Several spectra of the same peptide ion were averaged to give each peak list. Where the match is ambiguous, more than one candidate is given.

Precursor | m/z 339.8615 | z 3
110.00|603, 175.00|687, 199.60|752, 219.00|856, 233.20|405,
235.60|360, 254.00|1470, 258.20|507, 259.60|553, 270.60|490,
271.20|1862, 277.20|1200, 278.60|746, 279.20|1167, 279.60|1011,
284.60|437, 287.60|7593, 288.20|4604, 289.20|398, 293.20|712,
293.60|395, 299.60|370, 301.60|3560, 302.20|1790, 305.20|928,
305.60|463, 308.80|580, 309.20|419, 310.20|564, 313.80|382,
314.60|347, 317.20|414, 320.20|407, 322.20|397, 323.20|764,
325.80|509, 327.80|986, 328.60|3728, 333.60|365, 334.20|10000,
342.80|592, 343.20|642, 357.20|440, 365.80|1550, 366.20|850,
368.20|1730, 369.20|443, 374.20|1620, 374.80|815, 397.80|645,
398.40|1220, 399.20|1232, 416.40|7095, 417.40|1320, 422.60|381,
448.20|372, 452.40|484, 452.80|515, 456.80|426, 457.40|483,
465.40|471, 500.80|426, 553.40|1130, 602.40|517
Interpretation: NRPPHQIR - 0.99
Elemental formula: C43H72N18O11
Intensity explained: 48%
Bond coverage: 5 of 7
Order not fixed by the main ion series: N1-R2, I7-R8
Peak annotations:
| m/z | ion |
|---|---|
| 233.20 | b(4) 2+ |
| 271.20 | b(2) |
| 277.20 | y(4) 2+ |
| 288.20 | y(2) |
| 301.60 | b(5) 2+ |
| 334.20 | precursor-H2O 3+ |
| 365.80 | b(6) 2+ |
| 368.20 | b(3) |
| 369.20 | b(3) isotope |
| 374.20 | y(6) 2+ |
| 399.20 | y(3)-NH3 |
| 416.40 | y(3) |
| 417.40 | y(3) isotope |
| 553.40 | y(4) |
| 602.40 | b(5) |

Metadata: Organism: Danio rerio. The fragments were produced by CID. Fragment tolerance: 0.5 m/z.